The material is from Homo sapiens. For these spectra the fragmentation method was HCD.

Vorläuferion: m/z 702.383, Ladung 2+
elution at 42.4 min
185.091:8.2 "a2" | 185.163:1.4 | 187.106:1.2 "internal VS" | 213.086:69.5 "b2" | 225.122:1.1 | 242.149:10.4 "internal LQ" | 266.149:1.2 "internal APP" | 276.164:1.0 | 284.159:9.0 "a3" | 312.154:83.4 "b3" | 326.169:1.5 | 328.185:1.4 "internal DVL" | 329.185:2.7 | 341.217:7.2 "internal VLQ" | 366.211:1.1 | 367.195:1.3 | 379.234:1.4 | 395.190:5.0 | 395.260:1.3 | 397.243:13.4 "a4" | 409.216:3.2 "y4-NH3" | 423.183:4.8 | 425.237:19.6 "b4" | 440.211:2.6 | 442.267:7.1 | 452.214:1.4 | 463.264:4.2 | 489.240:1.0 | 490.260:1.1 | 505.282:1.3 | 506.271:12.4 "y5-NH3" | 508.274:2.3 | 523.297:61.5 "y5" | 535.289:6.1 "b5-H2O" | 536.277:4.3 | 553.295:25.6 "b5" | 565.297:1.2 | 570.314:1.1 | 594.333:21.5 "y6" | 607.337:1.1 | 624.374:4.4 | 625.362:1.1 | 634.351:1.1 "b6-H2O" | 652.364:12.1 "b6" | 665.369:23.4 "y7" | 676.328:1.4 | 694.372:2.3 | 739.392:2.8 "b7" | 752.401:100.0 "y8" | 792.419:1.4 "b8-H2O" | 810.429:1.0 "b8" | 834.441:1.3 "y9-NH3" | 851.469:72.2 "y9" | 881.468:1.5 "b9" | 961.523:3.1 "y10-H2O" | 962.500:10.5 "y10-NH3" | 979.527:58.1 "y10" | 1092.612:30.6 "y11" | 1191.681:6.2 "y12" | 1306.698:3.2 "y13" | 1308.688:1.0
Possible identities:
1. PDVLQVSAAPPGPR (99%)
Elemental formula: C62H102N18O19
Neutral mass: 1402.751 Da